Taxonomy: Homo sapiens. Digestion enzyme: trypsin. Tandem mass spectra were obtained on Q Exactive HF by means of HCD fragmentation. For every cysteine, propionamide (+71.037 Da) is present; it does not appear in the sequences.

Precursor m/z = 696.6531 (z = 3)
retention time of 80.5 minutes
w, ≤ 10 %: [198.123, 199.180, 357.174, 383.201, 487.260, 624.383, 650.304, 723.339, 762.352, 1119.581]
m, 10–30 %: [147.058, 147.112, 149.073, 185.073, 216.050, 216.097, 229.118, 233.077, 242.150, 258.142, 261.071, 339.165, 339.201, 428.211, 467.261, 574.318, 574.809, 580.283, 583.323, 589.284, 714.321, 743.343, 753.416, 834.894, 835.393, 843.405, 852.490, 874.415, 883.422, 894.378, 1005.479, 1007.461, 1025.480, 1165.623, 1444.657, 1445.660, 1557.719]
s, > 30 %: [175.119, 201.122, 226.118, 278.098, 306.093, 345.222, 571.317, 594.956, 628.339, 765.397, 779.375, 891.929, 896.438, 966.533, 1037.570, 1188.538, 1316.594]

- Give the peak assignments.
  * 278.098 = a(2)
* 628.339 = y(6)
* 891.929 = y(15)++
* 226.118 = internal PQ
* 765.397 = y(7)
* 306.093 = b(2)
* 896.438 = y(8)
* 1188.538 = y(10)
* 1316.594 = y(11)
* 594.956 = y(15)+++
* 175.119 = y(1)
* 571.317 = y(5)
* 779.375 = y(13)++
* 345.222 = y(3)
* 714.321 = y(12)-NH3++
* 1025.480 = y(9)
* 339.201 = internal PQL
* 1007.461 = y(9)-H2O
* 467.261 = internal PQLQ
* 835.393 = y(14)-NH3++ isotope
* 1445.660 = y(12) isotope
* 834.894 = y(14)-NH3++
* 883.422 = y(15)-NH3++
* 1444.657 = y(12)
* 843.405 = y(14)++
* 242.150 = internal QL
* 383.201 = y(7)++
* 198.123 = internal PQ-CO

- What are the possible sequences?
  * MCPQLQQYEMHGPEGLR, probability 99%